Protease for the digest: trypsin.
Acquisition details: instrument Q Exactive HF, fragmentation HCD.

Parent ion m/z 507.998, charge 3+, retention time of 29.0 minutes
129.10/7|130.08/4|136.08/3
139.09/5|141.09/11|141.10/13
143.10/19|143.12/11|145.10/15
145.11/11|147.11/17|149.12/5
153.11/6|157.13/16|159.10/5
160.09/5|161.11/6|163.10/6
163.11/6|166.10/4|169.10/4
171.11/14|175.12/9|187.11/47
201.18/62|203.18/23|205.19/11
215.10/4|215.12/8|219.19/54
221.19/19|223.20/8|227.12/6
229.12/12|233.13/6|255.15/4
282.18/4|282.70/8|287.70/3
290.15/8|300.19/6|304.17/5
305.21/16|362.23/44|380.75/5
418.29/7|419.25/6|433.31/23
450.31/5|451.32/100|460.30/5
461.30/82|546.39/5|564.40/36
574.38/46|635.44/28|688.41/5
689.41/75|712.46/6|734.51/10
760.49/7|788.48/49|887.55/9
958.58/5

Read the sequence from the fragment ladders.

The neutral mass calculated from the precursor m/z 507.998 and charge 3+ is 1520.972 Da.

y series | from C-terminus | start H2O + H+ (19.018):
y1 451.32: +432.30 = K(+304.21)
y2 564.40: +113.08 = L/I
y3 635.44: +71.04 = A
y4 734.51: +99.07 = V
Last y -> MH+ (whole peptide): 787.47 = a gap that this step does not resolve

The b series goes from the N-terminus, and its starting value is a proton (1.007):
b1 362.23: +361.22 = G with the terminal +304.21
b2 461.30: +99.07 = V
b3 574.38: +113.08 = L/I
b4 689.41: +115.03 = perhaps D
b5 788.48: +99.07 = V
b6 887.55: +99.07 = V
b7 958.58: +71.03 = A
MH+ minus water minus the last b ion: 545.39 = a gap that could be K(+304.21) + L/I

From these steps alone: [iTRAQ8plex]-GVL[115.03 Da]VVALK[iTRAQ8plex]. Mass does not tell L from I, so L stands for either.

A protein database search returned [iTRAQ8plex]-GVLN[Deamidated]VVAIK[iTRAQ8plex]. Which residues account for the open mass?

115.03 = N[Deamidated] (calculated 115.027)
The whole peptide comes to 1520.975 Da, against 1520.972 measured.

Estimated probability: 99%
Ion assignments: VA-CO internal = 143.12 | VA internal = 171.11 | N[Deamidated]V-CO internal = 187.11 | N[Deamidated]V internal = 215.10 | LN[Deamidated] internal = 229.12 | y2++ = 282.70 | tag ion = 305.21 | b1 = 362.23 | a2 = 433.31 | y1 = 451.32 | b2 = 461.30 | a3 = 546.39 | y2 = 564.40 | b3 = 574.38 | y3 = 635.44 | b4 = 689.41 | y4 = 734.51 | a5 = 760.49 | b5 = 788.48 | b6 = 887.55 | b7 = 958.58